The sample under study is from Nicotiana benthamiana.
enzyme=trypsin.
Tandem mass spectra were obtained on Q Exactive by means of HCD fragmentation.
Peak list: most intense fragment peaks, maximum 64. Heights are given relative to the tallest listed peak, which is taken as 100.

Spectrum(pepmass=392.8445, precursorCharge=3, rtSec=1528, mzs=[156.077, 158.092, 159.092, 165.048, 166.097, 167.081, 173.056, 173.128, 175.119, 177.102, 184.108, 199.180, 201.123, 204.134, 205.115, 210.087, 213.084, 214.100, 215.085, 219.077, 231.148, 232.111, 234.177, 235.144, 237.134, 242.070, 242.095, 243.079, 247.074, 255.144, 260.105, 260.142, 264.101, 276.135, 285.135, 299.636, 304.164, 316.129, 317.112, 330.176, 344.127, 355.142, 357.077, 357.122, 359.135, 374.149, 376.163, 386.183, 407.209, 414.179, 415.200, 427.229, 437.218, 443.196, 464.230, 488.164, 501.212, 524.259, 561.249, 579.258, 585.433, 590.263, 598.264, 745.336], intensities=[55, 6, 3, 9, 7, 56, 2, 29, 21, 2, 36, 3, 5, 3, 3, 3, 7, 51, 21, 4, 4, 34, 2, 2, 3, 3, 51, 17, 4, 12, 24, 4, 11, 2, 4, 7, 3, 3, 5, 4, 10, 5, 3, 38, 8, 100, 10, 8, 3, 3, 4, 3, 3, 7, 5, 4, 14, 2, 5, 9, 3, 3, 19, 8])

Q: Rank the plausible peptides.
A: DGMKFPDMVH (very high)

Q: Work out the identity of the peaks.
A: y1 at 156.077, y2 at 255.144, y3 at 386.183, y4 at 501.212, y5 at 598.264, y5++ at 299.636, y6 at 745.336, y7++ at 437.218, b2 at 173.056, b5 at 579.258, y2-H2O at 237.134, b4-H2O at 414.179, b5-H2O at 561.249

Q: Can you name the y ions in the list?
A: y1, y2, y3, y4, y5, y6 and y7.

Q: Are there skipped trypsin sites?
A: 1, located after K4.

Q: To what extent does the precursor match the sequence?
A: Using the theoretical m/z of 392.8441, one obtains an error of +1.1 ppm.

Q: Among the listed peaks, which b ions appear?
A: b2 and b5.